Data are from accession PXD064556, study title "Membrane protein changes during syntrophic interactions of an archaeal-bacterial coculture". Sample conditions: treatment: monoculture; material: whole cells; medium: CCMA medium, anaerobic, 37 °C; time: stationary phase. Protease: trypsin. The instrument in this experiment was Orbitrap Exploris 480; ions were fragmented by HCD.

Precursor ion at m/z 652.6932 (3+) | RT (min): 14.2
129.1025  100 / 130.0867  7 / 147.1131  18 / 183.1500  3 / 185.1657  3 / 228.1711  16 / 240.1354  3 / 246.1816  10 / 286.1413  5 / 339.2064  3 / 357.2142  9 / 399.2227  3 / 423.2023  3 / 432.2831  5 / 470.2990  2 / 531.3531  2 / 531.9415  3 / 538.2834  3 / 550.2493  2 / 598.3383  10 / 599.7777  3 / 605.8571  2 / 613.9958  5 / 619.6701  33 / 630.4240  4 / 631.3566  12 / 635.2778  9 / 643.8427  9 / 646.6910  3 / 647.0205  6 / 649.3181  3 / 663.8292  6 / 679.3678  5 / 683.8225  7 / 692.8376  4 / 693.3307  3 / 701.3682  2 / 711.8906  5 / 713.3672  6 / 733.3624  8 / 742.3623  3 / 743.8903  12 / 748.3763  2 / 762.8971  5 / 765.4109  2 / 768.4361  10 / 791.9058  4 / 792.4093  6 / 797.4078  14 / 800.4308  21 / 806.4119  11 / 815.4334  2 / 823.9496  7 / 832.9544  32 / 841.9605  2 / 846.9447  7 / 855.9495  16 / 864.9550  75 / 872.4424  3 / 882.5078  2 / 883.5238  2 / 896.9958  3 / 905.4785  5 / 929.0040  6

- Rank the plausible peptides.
  VKEIEM(+15.99)ATRHDVVSVVK (99%)

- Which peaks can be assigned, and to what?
  147.11 [y1] | 246.18 [y2] | 432.28 [y4] | 531.35 [y5] | 630.42 [y6] | 882.51 [y8] | 605.86 [y11++] | 679.37 [y12++] | 743.89 [y13++] | 800.43 [y14++] | 864.96 [y15++] | 929.00 [y16++] | 619.67 [y16+++] | 228.17 [b2] | 357.21 [b3] | 470.30 [b4] | 663.83 [b11++] | 713.37 [b12++] | 762.90 [b13++] | 806.41 [b14++] | 855.95 [b15++] | 905.48 [b16++] | 129.10 [y1-H2O] | 130.09 [y1-NH3] | 711.89 [y13-CH4SO++] | 768.44 [y14-CH4SO++] | 832.95 [y15-CH4SO++] | 339.21 [b3-H2O] | 797.41 [b14-H2O++] | 846.94 [b15-H2O++] | 631.36 [precursor-CH4SO+++] | 646.69 [precursor-H2O+++] | 647.02 [precursor-NH3+++]